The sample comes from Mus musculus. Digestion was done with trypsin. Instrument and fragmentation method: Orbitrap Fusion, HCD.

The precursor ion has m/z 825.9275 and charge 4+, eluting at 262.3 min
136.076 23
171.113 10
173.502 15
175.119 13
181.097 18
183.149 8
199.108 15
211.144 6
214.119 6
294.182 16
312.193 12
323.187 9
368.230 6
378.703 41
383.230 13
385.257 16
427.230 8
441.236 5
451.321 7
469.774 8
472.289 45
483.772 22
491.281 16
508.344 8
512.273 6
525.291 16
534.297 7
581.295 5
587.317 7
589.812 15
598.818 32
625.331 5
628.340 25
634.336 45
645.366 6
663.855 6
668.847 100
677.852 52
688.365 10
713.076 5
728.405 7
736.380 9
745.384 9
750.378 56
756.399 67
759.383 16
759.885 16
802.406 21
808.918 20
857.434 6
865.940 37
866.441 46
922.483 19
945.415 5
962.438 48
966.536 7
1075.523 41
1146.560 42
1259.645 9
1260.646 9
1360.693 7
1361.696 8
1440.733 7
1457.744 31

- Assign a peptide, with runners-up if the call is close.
  (tmtpro)-ADHQPLTEASYVNLPTIALC(cam)NTDSPLR, near certain, 99%

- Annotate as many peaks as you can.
  175.119 y1+
385.257 y3+
472.289 y4+
587.317 y5+
688.365 y6+
802.406 y7+
962.438 y8+
1075.523 y9+
1146.560 y10+
1259.645 y11+
1360.693 y12+
1457.744 y13+
491.281 b2+
628.340 b3+
756.399 b4+
378.703 b4++
427.230 b5++
966.536 b6+
483.772 b6++
534.297 b7++
598.818 b8++
634.336 b9++
677.852 b10++
759.383 b11++
808.918 b12++
865.940 b13++
922.483 b14++
368.230 y3-NH3+
945.415 y8-NH3+
525.291 b7-H2O++
589.812 b8-H2O++
625.331 b9-H2O++
668.847 b10-H2O++
750.378 b11-H2O++
857.434 b13-NH3++
728.405 a4+
171.113 internal PT-CO
181.097 internal PT-H2O
183.149 internal PL-CO
199.108 internal PT
211.144 internal PL
214.119 internal VN
294.182 internal PLT-H2O
312.193 internal PLT
383.230 internal PTIA
441.236 internal PLTE
512.273 internal PLTEA
136.076 immonium Y
759.885 b11++ M+1
866.441 b13++ M+1
1260.646 y11+ M+1
1361.696 y12+ M+1

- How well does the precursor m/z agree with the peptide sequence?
  Using the theoretical m/z of 825.9268, one obtains an error of +0.9 ppm.

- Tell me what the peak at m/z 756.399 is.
  m/z 756.399 corresponds to b4+, i.e. the first 4 residues (ADHQ), charge 1+.

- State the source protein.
  Small ribosomal subunit protein uS2 (Rpsa, P14206), residues 129 to 155.

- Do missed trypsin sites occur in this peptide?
  No site was missed.